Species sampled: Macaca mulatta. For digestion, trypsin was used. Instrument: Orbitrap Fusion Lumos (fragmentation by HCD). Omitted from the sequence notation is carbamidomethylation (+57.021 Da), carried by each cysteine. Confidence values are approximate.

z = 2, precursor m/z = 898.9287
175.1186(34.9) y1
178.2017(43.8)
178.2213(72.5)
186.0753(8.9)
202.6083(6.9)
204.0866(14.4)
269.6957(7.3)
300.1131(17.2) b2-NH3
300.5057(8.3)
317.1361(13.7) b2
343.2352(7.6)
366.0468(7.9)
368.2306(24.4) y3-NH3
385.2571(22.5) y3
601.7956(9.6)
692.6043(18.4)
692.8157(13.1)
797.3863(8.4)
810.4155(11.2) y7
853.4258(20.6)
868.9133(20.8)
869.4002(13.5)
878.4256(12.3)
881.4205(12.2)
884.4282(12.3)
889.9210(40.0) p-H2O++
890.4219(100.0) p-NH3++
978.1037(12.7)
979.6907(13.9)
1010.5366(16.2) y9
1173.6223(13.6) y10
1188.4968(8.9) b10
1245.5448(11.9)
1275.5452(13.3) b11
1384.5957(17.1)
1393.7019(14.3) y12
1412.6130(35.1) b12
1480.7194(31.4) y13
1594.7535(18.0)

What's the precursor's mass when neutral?
Mass (neutral) 1795.843 Da, computed as (m/z − 1.00728) × 2.

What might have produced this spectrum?
1. CRSGYYLSSNSHPLR	confident

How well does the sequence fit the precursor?
The error is +0.2 ppm relative to the theoretical m/z of 898.9285.

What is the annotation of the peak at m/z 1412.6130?
The peak at m/z 1412.6130 is assigned to b12, which represents the first 12 residues (CRSGYYLSSNSH), charge 1+.

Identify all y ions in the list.
y1, y3, y7, y9, y10, y12 and y13.